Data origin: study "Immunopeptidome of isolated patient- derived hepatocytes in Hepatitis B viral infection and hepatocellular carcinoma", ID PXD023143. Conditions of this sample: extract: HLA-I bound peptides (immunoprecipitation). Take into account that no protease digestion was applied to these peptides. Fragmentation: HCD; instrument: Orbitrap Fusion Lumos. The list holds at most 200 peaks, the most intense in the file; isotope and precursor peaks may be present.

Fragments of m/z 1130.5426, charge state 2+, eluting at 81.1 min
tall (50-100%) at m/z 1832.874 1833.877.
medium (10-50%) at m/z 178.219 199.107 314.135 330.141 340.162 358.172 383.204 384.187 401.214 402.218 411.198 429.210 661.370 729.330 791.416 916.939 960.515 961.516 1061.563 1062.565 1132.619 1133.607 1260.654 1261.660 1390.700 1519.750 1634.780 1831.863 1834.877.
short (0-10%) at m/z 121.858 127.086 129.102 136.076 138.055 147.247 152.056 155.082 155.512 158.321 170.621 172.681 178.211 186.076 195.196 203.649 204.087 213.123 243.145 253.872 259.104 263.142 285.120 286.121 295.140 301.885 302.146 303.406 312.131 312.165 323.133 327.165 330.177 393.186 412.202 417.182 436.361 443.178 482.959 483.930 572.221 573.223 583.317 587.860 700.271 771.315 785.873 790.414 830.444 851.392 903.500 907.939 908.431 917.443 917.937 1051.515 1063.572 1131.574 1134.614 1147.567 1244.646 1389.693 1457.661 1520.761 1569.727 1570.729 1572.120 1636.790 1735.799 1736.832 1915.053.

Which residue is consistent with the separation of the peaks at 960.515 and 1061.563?
The distance between the peaks is 101.048, which fits the residue mass of threonine (T), 101.048.

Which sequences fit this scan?
1) ASGGGVPTDEEQATGLEREIML (99%)

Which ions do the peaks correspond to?
259.104,int SGGG
263.142,y2
302.146,a5
312.131,b5-H2O
314.135,int PTD
330.141,b5
358.172,int QATG
401.214,a6
402.218,a6 M+1
411.198,b6-H2O
412.202,b6-H2O M+1
429.210,b6
443.178,int PTDE
572.221,int PTDEE
573.223,int PTDEE M+1
661.370,y5
790.414,y6
903.500,y7
907.939,y16-NH3^2
960.515,y8
1051.515,y20^2
1061.563,y9
1062.565,y9 M+1
1063.572,y9 M+2
1132.619,y10
1260.654,y11
1261.660,y11 M+1
1389.693,y12
1831.863,y16

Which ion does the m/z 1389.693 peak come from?
m/z 1389.693 is y12: the last 12 residues (EQATGLEREIML), charge 1+.